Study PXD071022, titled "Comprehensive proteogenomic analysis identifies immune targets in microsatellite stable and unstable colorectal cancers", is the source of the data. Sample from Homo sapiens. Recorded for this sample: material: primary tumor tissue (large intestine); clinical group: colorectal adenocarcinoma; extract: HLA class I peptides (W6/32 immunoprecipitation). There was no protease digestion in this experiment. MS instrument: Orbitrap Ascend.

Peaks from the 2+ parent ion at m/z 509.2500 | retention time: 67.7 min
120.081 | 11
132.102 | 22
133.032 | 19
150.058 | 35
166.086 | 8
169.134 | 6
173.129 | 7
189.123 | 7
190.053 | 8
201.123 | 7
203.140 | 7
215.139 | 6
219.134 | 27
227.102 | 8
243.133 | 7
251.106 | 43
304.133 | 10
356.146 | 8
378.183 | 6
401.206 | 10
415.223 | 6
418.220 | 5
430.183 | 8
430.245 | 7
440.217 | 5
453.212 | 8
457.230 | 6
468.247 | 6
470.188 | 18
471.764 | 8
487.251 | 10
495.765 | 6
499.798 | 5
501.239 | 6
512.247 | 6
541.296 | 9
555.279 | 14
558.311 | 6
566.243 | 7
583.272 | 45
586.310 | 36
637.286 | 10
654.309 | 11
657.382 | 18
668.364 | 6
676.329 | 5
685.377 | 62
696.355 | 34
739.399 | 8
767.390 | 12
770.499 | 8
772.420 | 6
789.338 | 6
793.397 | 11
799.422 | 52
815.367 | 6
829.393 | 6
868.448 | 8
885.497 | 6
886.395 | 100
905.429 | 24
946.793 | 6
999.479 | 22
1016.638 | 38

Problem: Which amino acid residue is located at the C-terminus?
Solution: M (methionine).

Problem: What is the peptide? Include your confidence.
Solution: QEPDLAITM
Confidence: 0.95

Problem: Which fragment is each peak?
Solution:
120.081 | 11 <?>
132.102 | 22 <?>
133.032 | 19 <?>
150.058 | 35 <y1>
166.086 | 8 <?>
169.134 | 6 <?>
173.129 | 7 <?>
189.123 | 7 <?>
190.053 | 8 <?>
201.123 | 7 <?>
203.140 | 7 <?>
215.139 | 6 <?>
219.134 | 27 <?>
227.102 | 8 <?>
243.133 | 7 <?>
251.106 | 43 <y2>
304.133 | 10 <?>
356.146 | 8 <?>
378.183 | 6 <?>
401.206 | 10 <?>
415.223 | 6 <?>
418.220 | 5 <?>
430.183 | 8 <?>
430.245 | 7 <?>
440.217 | 5 <?>
453.212 | 8 <?>
457.230 | 6 <?>
468.247 | 6 <?>
470.188 | 18 <b4>
471.764 | 8 <?>
487.251 | 10 <?>
495.765 | 6 <?>
499.798 | 5 <?>
501.239 | 6 <?>
512.247 | 6 <?>
541.296 | 9 <?>
555.279 | 14 <a5>
558.311 | 6 <?>
566.243 | 7 <b5-NH3>
583.272 | 45 <b5>
586.310 | 36 <?>
637.286 | 10 <b6-NH3>
654.309 | 11 <b6>
657.382 | 18 <?>
668.364 | 6 <?>
676.329 | 5 <?>
685.377 | 62 <?>
696.355 | 34 <?>
739.399 | 8 <a7>
767.390 | 12 <b7>
770.499 | 8 <?>
772.420 | 6 <?>
789.338 | 6 <?>
793.397 | 11 <?>
799.422 | 52 <?>
815.367 | 6 <?>
829.393 | 6 <?>
868.448 | 8 <b8>
885.497 | 6 <?>
886.395 | 100 <?>
905.429 | 24 <?>
946.793 | 6 <?>
999.479 | 22 <?>
1016.638 | 38 <?>

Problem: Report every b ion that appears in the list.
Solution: b4, b5, b6, b7 and b8.